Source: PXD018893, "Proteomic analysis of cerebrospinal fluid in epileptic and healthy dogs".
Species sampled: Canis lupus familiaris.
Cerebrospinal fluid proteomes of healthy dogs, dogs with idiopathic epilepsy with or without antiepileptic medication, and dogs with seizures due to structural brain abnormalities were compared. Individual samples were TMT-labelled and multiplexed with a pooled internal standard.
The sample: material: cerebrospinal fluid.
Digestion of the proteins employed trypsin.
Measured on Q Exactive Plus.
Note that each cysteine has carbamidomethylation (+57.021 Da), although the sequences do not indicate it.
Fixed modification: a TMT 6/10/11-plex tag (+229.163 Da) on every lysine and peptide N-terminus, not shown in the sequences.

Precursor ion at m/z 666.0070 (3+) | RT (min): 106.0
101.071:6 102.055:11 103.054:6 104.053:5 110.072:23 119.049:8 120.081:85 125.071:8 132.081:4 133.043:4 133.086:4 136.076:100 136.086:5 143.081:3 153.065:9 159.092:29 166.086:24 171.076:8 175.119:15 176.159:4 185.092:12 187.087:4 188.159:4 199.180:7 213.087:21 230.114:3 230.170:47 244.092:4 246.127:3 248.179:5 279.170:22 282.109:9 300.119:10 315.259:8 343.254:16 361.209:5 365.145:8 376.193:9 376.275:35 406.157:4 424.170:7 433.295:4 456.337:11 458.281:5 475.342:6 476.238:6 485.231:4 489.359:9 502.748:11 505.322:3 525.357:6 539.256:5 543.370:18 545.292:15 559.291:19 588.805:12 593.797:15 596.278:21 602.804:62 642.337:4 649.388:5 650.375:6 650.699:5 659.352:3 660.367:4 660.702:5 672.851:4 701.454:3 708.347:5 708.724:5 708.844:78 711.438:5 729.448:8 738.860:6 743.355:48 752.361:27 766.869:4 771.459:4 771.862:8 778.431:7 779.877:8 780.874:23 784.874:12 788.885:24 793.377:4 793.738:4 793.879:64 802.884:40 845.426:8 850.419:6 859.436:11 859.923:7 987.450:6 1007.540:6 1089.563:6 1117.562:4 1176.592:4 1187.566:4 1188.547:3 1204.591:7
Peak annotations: imm F 120.081; b11++ 708.844; b13-H2O++ 793.879; b9++ 602.804; b12-H2O++ 743.355; whole tag 230.170; b13++ 802.884; b12++ 752.361; y1 166.086; y2 279.170; int(PD) 213.087; b8++ 559.291; b9-H2O++ 593.797; int(SP) 185.092; b7++ 502.748; int(SPD) 300.119; int(SPD-H2O) 282.109; b9 1204.591; b2 476.238; b7-NH3 987.450; b14-H2O++ 850.419; imm M 104.053; b1 361.209; b9-NH3 1187.566; b8 1117.562
Sequence: MDRPMSGISPDSTLLF (prob. 0.99)
Chemical formula: C84[13C]4H143N20[15N]O27S2
Error: -0.8 ppm
Share of listed intensity explained: 48%
Bond coverage: 10 of 15
Measured neutral mass: 1994.999 Da